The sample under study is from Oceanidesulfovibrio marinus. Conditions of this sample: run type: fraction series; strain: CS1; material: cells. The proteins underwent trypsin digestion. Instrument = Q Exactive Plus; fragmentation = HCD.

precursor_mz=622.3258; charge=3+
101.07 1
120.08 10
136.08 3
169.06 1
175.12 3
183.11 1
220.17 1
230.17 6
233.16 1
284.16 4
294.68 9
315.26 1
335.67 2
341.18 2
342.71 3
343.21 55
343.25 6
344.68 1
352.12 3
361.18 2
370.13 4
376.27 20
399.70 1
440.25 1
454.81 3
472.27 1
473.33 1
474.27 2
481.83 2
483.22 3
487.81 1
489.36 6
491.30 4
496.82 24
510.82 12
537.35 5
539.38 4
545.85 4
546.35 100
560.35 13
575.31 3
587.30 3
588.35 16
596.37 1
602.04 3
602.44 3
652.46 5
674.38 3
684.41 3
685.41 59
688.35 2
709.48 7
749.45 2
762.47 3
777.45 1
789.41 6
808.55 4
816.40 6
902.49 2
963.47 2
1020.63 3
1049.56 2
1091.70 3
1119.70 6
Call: (tmt)-NQDTQFIDVTLGER
Match confidence: 90%
Runners-up: -
Precursor error: +1.4 ppm
Share of listed intensity explained: 12%
Bonds covered: 11 of 13
Protein: Probable periplasmic serine endoprotease DegP-like (DQK91_11640, A0A6P1ZI47)
Protein positions: 348-361
Taxon: Oceanidesulfovibrio marinus
Precursor neutral mass: 1863.956 Da
Fragment matches:
120.08,F immonium
789.41,y7
230.17,whole tag
816.40,b5
575.31,y5
674.38,y6
587.30,b3
175.12,y1
361.18,y3
688.35,b4
963.47,b6
1049.56,y9
902.49,y8
474.27,y4
101.07,Q immonium
472.27,b2